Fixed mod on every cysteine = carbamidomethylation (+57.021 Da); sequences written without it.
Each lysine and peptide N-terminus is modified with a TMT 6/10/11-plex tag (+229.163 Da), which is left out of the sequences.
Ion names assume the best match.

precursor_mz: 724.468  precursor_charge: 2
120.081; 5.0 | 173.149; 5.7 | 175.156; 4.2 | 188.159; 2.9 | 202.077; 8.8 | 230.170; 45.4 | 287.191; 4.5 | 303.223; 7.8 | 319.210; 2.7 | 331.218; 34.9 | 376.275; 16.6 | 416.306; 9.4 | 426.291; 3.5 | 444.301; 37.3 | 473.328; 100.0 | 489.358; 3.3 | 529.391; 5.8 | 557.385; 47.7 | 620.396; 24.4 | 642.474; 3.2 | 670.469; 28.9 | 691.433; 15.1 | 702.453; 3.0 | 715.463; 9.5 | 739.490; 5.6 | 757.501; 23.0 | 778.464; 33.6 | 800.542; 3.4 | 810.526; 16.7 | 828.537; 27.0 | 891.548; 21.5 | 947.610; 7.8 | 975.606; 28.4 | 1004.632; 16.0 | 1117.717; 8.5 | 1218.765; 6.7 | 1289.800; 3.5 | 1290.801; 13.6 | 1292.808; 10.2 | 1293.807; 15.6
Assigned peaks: y1 +K (376.275), y2 +P (473.328), y3 +F (620.396), y4 +A (691.433), y5 +S (778.464), y6 +L (891.548), y7 +L (1004.632), y8 +I (1117.717), b1 +T (331.218), b2 +I (444.301), b3 +L (557.385), b4 +L (670.469), b5 +S (757.501), b6 +A (828.537), b7 +F (975.606), b2-H2O (426.291), b5-H2O (739.490), b6-H2O (810.526), a1 (303.223), a2 (416.306), a3 (529.391), a4 (642.474), a6 (800.542), a7 (947.610), p-H2O^2 (715.463), imm. F (120.081), intact tag (230.170)
First choice: TILLSAFPK (99%)
Molecular formula: C64[13C]8H120N12[15N]2O16; Calculated monoisotopic mass: 1446.9216 Da; Explained intensity: 87%; Bond coverage: 8 of 8; Observed mass: 1446.921 Da

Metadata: Sample source (organism): Chryseobacterium sp. P567. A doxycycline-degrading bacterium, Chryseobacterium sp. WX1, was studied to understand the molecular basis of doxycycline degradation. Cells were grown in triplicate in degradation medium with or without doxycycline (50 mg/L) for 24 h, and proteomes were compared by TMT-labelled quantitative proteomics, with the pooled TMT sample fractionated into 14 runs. Recorded for this sample: strain: WX1; material: cells; time: 24 h; medium: doxycycline degradation medium. Cleaved with trypsin. Acquisition: HCD on Orbitrap Exploris 480.